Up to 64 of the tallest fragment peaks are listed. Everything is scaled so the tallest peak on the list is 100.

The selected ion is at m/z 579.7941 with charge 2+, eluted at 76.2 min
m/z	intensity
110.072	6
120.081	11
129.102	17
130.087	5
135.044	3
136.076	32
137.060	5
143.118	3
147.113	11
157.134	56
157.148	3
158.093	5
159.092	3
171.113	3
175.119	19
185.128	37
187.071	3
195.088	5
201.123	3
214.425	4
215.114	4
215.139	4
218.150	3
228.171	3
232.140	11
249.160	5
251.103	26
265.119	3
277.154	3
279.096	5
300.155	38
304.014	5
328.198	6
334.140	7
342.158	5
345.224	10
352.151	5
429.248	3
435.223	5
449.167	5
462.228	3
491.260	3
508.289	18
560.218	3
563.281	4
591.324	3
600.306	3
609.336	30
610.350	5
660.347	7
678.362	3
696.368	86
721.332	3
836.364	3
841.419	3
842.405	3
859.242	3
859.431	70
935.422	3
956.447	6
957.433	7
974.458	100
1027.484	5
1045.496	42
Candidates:
- LADYSTYLGR, probability 99%
Modifications: none
Chemical formula: C52H79N13O17
Monoisotopic mass: 1157.5717 Da
Intensity explained: 83%
Bonds covered: 9 of 9
Measured neutral mass: 1157.574 Da
Order taken from the database: none
Ions assigned:
ion	m/z
y1	175.119
y2	232.140
y3	345.224
y4	508.289
y5	609.336
y6	696.368
y7	859.431
y8	974.458
y9	1045.496
b2	185.128
b3	300.155
y1-17	158.093
y2-17	215.114
y3-17	328.198
y4-17	491.260
y5-18	591.324
y6-18	678.362
y7-18	841.419
y7-17	842.405
y8-18	956.447
y8-17	957.433
y9-18	1027.484
a2	157.134
int(LG-28)	143.118
int(LG)	171.113
int(AD)	187.071
int(YL-28)	249.160
int(YS)	251.103
int(TY)	265.119
int(YL)	277.154
int(DY)	279.096
int(YST-18)	334.140
int(YST)	352.151
int(TYLG)	435.223
Imm-Y	136.076

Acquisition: The sample comes from Helicobacter cinaedi CCUG 18818 = ATCC BAA-847. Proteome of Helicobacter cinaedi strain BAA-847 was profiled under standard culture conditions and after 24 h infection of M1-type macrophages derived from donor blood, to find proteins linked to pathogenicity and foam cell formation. Sample conditions: strain: ATCC BAA-847. Proteins were proteolysed with trypsin. Data acquired on Q Exactive HF.